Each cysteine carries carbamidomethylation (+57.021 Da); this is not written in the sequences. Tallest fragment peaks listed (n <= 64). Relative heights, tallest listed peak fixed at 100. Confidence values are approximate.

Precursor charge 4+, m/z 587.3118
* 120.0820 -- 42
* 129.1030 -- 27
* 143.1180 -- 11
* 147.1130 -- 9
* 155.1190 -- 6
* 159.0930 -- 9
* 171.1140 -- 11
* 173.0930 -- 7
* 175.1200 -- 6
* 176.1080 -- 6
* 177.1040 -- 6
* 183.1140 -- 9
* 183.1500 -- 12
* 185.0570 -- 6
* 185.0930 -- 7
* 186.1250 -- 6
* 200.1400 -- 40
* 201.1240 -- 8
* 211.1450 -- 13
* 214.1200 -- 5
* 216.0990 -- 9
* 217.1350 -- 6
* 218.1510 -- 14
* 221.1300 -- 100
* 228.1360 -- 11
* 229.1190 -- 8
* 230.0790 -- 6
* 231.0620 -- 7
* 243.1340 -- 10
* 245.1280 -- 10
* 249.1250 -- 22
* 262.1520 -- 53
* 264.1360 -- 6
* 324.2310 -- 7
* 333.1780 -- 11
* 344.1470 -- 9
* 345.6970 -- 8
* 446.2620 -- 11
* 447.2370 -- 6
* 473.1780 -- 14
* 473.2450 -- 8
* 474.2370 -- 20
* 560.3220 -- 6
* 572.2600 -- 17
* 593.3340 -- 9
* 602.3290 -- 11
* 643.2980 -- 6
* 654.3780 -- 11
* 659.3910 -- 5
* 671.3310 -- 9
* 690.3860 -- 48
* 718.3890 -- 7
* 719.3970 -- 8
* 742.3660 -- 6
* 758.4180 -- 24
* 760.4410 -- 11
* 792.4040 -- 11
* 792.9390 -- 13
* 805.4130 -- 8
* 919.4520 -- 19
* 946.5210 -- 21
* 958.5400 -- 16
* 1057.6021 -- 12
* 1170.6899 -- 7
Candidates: {"TFEATNVFEHLVSIGVKPDSR": "99%"}
Precursor mass error: +7.0 ppm
Intensity explained: 38%
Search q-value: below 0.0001
Neutral mass: 2345.218 Da
Order not fixed by the main ion series: T1-F2, E3-E9, S13-I14, G15-V16, P18-D19
Matched peaks: {"y1+": 175.12, "y2+": 262.15, "y4+": 474.24, "y5+": 602.33, "y7+": 758.42, "y9+": 958.54, "y10+": 1057.60, "y11+": 1170.69, "y12++": 654.38, "b2+": 249.13, "y2-NH3+": 245.13, "a2+": 221.13, "imm(F)": 120.08}

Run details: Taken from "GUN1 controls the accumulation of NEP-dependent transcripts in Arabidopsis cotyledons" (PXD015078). organism=Arabidopsis thaliana. Sample conditions: strain: Col-0; genotype: wild type; material: seedlings (cotyledons); treatment: lincomycin; time: 6 days after sowing; extract: soluble protein fraction. The proteins underwent trypsin digestion. Tandem mass spectra were obtained on Q Exactive.